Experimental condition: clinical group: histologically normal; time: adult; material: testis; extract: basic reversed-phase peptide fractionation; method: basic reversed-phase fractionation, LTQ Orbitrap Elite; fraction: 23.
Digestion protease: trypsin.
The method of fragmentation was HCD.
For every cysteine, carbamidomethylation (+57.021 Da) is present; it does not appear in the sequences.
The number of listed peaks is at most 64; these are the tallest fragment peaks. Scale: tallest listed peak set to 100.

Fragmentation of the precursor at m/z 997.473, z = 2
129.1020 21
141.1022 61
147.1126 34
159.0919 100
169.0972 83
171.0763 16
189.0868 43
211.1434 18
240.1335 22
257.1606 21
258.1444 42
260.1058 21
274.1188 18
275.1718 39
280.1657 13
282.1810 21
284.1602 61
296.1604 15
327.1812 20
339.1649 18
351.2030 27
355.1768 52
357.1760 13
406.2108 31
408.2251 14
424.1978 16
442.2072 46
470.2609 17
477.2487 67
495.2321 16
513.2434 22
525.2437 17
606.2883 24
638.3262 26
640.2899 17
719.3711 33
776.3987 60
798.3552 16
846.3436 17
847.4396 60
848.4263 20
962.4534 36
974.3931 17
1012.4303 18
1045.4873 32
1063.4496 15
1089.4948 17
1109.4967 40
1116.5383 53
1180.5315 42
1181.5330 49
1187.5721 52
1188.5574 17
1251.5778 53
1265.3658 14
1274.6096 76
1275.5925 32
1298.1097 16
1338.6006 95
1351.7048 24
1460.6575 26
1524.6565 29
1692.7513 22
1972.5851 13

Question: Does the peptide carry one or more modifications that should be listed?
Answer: Yes, the peptide bears oxidation on M10.

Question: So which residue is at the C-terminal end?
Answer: K (lysine).

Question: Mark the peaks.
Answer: 147.11 y1 +K, 275.17 y2 +Q, 406.21 y3 +M, 477.25 y4 +A, 606.29 y5 +E, 719.37 y6 +L, 776.40 y7 +G, 847.44 y8 +A, 962.45 y9 +D, 1109.50 y10 +M(+15.99), 1180.53 y11 +A, 1251.58 y12 +A, 1338.60 y13 +S, 1524.66 y14 +W, 798.36 y15²⁺ +A, 1692.75 y16 +P, 189.09 b2 +TS, 470.26 b5 +LPA, 1275.59 b13, 129.10 y1-H2O, 257.16 y2-H2O, 258.14 y2-NH3, 1116.54 y11-CH4SO, 1187.57 y12-CH4SO, 1274.61 y13-CH4SO, 171.08 b2-H2O, 284.16 b3-H2O, 638.33 b6-H2O, 141.10 internal-PA-CO, 169.10 internal-PA, 211.14 internal-LP, 260.11 internal-MQ, 274.12 internal-WS, 282.18 internal-LPA, 355.18 internal-PAW, 357.18 internal-DAGL, 442.21 internal-PAWS, 513.24 internal-PAWSA, 159.09 imm W, 1181.53 y11 iso1

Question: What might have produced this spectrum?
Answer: TSLPAWSAAM(+15.99)DAGLEAMQK 0.99

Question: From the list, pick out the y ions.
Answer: y1, y2, y3, y4, y5, y6, y7, y8, y9, y10, y11, y12, y13, y14, y15 and y16.

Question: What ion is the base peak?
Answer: m/z 159.0919 is imm W: the immonium ion of tryptophan.